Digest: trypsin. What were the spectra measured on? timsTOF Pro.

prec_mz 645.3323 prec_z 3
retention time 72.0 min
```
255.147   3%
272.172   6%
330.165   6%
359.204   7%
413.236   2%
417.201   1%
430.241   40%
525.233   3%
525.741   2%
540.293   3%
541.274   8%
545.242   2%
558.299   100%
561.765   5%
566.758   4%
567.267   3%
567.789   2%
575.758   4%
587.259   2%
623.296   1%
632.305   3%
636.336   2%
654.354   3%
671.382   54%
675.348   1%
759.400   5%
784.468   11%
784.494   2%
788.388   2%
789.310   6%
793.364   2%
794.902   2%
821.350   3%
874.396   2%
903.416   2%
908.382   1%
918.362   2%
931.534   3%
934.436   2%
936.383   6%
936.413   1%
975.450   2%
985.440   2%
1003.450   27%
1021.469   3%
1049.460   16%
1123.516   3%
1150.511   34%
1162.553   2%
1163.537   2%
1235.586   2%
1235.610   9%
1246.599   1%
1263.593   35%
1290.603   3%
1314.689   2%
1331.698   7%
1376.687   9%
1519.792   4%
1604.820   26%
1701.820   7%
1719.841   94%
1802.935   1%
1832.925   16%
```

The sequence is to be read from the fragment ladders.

Neutral precursor mass: 1932.975 Da, from m/z 645.3323 at charge 3+.

y series, reading in from the C-terminus, initial value water plus a proton (19.018):
y2 272.172: +253.154 = a gap that fits P + R (order open)
y3 359.204: +87.032 = S
y4 430.241: +71.037 = A
y5 558.299: +128.058 = Q
y6 671.382: +113.083 = L/I
y7 784.468: +113.086 = L/I
y8 931.534: +147.066 = F
y 1331.698: +400.164 = an open gap
y 1604.820: +273.122 = a gap that fits C(+71.04) + V, or S + W (order open)
y 1719.841: +115.021 = D
y 1832.925: +113.084 = L/I
The gap from the last y ion to the whole peptide (MH+) is 101.06, which corresponds to T

The b-ion series, read from the N-terminus, with a start of 1.007 (one proton):
b 330.165: +329.158 = an open gap
b 417.201: +87.036 = S
b 874.396: +457.195 = an open gap
b 1003.450: +129.054 = E
b 1150.511: +147.061 = F
b 1263.593: +113.082 = L/I
b 1376.687: +113.094 = L/I

The complement of y 1331.698 lies 186.09 from b 417.201: W
The complement of y 1331.698 lies 271.10 from b 874.396: a gap that fits C(+71.04) + P (order open)

So far the sequence reads TLDSW<271.10>EFLLQAS<253.154>, with masses in place of the unread parts. Any L could be I.

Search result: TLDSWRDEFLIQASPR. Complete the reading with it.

The gap of 271.10 is RD, calculated 271.128.
The gap of 253.154 is PR, calculated 253.154.
Its calculated mass is 1932.969 Da, and the precursor gives 1932.975.

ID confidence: 0.99
Peak assignments: y2 = 272.172 | y3 = 359.204 | y4 = 430.241 | y5 = 558.299 | y6 = 671.382 | y7 = 784.468 | y8 = 931.534 | y11 = 1331.698 | y12^2 = 759.400 | y13 = 1604.820 | y14 = 1719.841 | y15 = 1832.925 | b3 = 330.165 | b4 = 417.201 | b7 = 874.396 | b8 = 1003.450 | b9 = 1150.511 | b9^2 = 575.758 | b10 = 1263.593 | b10^2 = 632.305 | b11 = 1376.687 | b13^2 = 788.388 | y2-NH3 = 255.147 | y5-H2O = 540.293 | y5-NH3 = 541.274 | y6-NH3 = 654.354 | y11-NH3 = 1314.689 | y14-H2O = 1701.820 | b8-H2O = 985.440 | b9-H2O^2 = 566.758 | b10-H2O^2 = 623.296 | a8 = 975.450 | a10 = 1235.610 | int. DSWR = 545.242 | int. WRDE = 587.259